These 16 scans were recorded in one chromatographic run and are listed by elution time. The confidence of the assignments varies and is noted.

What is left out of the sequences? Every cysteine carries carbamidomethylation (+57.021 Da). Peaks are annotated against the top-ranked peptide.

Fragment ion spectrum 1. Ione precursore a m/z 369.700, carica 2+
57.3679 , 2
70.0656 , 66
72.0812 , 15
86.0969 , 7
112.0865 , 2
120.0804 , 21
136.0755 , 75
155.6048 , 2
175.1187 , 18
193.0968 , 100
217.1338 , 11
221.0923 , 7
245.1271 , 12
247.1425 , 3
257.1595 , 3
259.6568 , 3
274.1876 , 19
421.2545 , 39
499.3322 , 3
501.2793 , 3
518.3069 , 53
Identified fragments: no ion series assigned
Shortlist: unassigned

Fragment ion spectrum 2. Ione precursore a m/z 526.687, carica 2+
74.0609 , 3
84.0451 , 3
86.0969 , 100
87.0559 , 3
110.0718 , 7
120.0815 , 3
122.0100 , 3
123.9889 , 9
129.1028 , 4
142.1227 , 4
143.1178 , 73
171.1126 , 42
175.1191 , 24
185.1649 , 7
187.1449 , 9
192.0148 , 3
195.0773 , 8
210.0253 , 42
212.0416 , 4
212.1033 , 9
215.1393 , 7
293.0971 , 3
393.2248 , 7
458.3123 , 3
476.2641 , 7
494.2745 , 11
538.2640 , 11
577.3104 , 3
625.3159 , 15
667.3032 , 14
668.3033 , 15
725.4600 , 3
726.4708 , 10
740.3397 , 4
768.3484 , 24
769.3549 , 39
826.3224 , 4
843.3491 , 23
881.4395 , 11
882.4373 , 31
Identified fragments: no ion series assigned
Shortlist: not identified

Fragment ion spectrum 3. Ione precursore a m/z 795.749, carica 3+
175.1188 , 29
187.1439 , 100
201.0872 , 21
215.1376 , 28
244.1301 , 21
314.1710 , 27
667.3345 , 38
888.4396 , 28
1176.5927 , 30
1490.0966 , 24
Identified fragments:
175.1188 → y1
201.0872 → b2
314.1710 → b3
1176.5927 → y11
Shortlist:
* EALAANCPLRISLRVSDAADSR	0.60
* something unlisted	0.40

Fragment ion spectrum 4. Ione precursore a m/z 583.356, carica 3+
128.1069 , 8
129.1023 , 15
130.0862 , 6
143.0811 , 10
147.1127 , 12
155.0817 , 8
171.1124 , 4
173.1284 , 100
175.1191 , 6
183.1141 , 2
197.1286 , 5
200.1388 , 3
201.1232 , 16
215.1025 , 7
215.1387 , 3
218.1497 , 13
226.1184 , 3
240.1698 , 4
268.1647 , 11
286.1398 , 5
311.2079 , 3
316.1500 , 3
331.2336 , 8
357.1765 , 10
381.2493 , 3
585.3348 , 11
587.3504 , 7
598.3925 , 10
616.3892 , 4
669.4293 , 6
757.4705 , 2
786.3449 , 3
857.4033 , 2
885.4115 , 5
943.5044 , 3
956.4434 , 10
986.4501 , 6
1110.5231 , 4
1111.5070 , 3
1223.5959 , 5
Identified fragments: no ion series assigned
Shortlist: unidentified

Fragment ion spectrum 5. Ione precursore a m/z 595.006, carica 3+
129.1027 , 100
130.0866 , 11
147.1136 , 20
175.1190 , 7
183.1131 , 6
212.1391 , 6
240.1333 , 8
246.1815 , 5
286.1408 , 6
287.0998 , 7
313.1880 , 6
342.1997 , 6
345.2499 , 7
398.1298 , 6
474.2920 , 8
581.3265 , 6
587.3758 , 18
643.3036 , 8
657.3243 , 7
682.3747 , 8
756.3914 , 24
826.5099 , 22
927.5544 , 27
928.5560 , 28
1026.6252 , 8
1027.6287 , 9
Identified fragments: no ion series assigned
Shortlist: no confident match

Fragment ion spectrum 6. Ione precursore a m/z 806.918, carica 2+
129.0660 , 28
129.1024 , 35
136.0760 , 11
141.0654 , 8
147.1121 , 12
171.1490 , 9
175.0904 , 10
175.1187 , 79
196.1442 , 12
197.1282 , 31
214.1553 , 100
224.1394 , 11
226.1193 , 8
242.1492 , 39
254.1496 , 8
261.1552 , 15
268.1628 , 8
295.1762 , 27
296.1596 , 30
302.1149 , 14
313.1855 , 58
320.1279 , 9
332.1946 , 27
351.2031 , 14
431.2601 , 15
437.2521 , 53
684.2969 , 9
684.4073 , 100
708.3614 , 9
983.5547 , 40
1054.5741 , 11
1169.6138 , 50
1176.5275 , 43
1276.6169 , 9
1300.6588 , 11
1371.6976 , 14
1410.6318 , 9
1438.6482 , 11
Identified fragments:
175.1187 → y1
214.1553 → a3
224.1394 → b3-H2O
242.1492 → b3
295.1762 → b4-H2O
313.1855 → b4
1300.6588 → y11
1371.6976 → y12
Shortlist:
* LGAAM[+15.9949]AEVHASLRDR	0.30
* something unlisted	0.70

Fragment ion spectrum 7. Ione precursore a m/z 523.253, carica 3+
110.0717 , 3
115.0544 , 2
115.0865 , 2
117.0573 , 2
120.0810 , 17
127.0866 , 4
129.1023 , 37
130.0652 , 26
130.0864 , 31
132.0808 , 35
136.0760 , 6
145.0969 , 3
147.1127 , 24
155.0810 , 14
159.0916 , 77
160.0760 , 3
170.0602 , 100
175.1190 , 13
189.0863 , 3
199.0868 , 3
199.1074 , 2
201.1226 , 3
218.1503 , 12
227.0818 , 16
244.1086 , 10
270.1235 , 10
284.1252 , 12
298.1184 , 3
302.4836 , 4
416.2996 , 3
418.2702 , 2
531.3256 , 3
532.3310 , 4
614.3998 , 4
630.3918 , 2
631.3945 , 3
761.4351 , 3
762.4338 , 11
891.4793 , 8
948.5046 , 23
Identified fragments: no ion series assigned
Shortlist: unassigned

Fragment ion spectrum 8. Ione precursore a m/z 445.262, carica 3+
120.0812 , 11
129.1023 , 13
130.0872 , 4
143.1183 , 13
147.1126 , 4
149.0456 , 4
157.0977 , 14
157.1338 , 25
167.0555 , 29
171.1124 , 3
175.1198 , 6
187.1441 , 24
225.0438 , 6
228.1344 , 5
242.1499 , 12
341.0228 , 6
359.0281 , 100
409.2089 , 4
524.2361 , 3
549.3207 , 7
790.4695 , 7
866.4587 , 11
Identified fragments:
120.0812 → immonium F
129.1023 → y1-H2O
130.0872 → y1-NH3
147.1126 → y1
157.1338 → a2
242.1499 → b3
409.2089 → y3
524.2361 → y4
866.4587 → y7
Shortlist:
* LAGLITIKDFDK	0.90
Theoretical neutral mass: 1332.7653 Da
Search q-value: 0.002
Order not shown by the fragments: L1-G3, T6-K8, F10-D11

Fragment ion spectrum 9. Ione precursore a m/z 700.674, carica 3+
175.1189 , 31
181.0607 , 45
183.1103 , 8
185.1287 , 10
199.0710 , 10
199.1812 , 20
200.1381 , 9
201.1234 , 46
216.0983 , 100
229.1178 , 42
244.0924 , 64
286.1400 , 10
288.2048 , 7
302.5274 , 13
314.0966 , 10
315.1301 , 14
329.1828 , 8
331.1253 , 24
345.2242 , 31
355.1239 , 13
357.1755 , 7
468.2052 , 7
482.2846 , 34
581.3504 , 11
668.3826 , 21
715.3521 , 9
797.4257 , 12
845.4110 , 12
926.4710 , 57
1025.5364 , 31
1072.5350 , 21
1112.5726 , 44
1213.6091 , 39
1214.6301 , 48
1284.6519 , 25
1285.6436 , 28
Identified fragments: no ion series assigned
Shortlist: none found
Several fragments fit a peptide of similar m/z: SQDQAGDLATSVEESVHGIR [z=3] - y1 175.1189, b2 216.0983, y2 288.2048, b3 331.1253, y3 345.2242, y4 482.2846, y5 581.3504, y6 668.3826, y7 797.4257, y8 926.4710, y9 1025.5364, y10 1112.5726, y11 1213.6091, y12 1284.6519

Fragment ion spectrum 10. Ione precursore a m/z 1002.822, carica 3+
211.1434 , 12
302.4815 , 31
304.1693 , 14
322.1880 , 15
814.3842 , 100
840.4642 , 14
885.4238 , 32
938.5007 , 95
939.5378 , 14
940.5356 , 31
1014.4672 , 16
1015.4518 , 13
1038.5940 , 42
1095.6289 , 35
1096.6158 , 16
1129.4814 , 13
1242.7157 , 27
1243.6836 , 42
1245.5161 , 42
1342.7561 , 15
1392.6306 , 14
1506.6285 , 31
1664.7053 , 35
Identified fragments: no ion series assigned
Shortlist: no confident match

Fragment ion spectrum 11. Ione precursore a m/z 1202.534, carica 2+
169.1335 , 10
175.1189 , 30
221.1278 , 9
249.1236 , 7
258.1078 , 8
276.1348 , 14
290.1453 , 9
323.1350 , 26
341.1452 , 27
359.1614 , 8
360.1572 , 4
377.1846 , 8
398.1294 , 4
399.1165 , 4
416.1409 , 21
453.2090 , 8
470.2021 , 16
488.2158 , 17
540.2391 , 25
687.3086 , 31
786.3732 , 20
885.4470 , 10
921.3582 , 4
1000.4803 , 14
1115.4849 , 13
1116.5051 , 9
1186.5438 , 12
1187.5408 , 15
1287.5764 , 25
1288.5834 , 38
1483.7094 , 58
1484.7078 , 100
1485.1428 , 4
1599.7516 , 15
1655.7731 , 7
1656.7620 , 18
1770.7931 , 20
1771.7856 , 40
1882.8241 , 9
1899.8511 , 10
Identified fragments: no ion series assigned
Shortlist: no reliable match

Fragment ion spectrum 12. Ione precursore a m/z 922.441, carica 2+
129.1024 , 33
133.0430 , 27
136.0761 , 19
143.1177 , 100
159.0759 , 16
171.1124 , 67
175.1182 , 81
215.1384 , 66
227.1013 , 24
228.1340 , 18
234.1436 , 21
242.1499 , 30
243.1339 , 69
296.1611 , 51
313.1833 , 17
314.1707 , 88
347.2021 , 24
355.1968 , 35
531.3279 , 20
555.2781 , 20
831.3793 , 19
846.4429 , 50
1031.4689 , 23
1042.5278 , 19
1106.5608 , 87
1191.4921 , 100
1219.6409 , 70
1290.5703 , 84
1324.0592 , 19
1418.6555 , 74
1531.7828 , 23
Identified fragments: no ion series assigned
Shortlist: no reliable match
Several fragments fit a peptide of similar m/z: ELALQVCEAFESYASK [z=2] - y2 234.1436, b2 243.1339, b3 314.1707, y5 555.2781, y9 1031.4689, y10 1191.4921, y11 1290.5703

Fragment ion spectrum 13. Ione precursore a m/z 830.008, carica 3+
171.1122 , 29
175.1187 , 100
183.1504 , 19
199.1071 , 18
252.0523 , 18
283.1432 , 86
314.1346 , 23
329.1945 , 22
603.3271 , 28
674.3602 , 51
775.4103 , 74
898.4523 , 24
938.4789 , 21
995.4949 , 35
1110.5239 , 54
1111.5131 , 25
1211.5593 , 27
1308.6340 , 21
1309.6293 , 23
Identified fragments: no ion series assigned
Shortlist: no confident match

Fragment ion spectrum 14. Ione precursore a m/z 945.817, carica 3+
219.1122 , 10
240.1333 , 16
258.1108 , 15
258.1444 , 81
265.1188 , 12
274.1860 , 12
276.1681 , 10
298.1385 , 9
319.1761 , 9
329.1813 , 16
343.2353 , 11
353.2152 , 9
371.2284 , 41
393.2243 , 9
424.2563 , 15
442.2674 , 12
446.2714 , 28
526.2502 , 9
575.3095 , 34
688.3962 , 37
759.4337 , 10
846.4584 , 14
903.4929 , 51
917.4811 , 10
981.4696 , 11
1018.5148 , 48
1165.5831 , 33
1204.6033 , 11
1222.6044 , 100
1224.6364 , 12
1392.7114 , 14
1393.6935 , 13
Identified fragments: no ion series assigned
Shortlist: no confident match
Several fragments fit a peptide of similar m/z: SVAIAPAEVEGAFAEGLGFDGSAIEGLTR [z=3] - b3 258.1444, y2 276.1681, b4 371.2284, b5 442.2674, y4 446.2714, y6 688.3962, y7 759.4337, y9 903.4929, y10 1018.5148, y11 1165.5831, y12 1222.6044, y14 1392.7114

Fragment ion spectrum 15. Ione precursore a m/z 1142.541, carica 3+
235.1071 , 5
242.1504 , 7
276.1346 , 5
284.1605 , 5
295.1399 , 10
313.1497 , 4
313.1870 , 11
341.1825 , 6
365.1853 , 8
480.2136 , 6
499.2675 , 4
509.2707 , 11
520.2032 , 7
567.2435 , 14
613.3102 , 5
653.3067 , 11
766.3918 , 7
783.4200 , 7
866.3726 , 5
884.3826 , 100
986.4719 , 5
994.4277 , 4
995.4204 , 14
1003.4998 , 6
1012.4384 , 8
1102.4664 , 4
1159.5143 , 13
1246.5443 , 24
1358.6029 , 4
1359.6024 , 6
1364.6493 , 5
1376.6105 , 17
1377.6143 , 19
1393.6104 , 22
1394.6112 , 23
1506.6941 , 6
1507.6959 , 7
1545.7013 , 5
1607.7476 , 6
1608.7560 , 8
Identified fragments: no ion series assigned
Shortlist: no peptide assigned

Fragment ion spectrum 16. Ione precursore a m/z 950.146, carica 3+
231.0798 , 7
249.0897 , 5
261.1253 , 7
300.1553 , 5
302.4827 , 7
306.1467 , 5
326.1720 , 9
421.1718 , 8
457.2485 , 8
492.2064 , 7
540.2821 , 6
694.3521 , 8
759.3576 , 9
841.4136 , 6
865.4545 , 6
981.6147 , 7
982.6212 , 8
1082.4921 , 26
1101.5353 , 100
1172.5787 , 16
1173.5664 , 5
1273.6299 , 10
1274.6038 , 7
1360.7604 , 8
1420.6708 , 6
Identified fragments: no ion series assigned
Shortlist: unidentified

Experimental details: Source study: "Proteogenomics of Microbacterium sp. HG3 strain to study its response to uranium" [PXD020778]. Taxon: Microbacterium sp. Proteins were separated by SDS-PAGE, gel bands were excised and digested with trypsin, and peptides were analysed by nanoLC-MS/MS with a 180-min gradient on a Q Exactive HF. Conditions of this sample: strain: HG3. Digestion enzyme: trypsin. The instrument in this experiment was Q Exactive HF.